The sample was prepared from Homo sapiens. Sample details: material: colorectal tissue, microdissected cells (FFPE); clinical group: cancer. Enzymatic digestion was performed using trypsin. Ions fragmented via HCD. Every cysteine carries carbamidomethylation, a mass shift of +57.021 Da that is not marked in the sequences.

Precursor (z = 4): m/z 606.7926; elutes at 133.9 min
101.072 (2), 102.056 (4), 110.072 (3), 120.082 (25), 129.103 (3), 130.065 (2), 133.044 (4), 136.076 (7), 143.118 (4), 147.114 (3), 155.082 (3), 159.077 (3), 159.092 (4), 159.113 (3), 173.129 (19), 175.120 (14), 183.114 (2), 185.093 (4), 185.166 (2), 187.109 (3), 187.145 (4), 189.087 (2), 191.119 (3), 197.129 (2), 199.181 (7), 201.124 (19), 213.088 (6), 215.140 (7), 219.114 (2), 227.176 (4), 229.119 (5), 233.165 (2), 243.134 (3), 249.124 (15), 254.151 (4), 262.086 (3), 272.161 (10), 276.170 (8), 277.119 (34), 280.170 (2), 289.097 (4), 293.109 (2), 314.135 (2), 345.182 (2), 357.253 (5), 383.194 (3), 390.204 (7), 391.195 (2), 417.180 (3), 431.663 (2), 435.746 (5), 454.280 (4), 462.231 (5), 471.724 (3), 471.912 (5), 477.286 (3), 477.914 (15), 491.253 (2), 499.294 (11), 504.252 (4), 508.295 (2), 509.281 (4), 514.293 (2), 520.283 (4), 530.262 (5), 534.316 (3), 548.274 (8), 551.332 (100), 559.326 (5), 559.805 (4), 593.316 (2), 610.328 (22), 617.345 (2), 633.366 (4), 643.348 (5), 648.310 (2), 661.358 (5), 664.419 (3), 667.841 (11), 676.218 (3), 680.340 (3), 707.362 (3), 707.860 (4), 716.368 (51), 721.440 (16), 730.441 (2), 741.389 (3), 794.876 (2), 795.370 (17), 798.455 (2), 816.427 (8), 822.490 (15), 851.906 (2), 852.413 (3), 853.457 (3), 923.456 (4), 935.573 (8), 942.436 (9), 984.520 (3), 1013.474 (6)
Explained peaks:
- y1, 175.120
- y4^2, 280.170
- y7^2, 435.746
- y8^2, 509.281
- y9^2, 559.805
- y10^2, 610.328
- y11^2, 667.841
- y12^2, 716.368
- y12^3, 477.914
- y14^2, 816.427
- b2, 159.077
- y7-NH3, 853.457
- y12-H2O^2, 707.362
- y12-NH3^2, 707.860
- b6-H2O, 676.218
- int. PDT, 314.135
- immonium Q, 101.072
- immonium E, 102.056
- immonium F, 120.082
- immonium C(cam), 133.044
Interpretation: GTCQCSVSLPDTTFPVDRVER (high, 99%)
Modified residues: only the fixed ones; Monoisotopic mass: 2423.1209 Da; Explained intensity: 27%; Backbone bonds with an ion: 10 of 20; Source protein: Olfactomedin-4 (OLFM4, Q6UX06); Location: 81-101; Neutral mass: 2423.141 Da; Order not fixed by the main ion series: G1-T2, C3-V7, S8-L9, P15-D17, R18-E20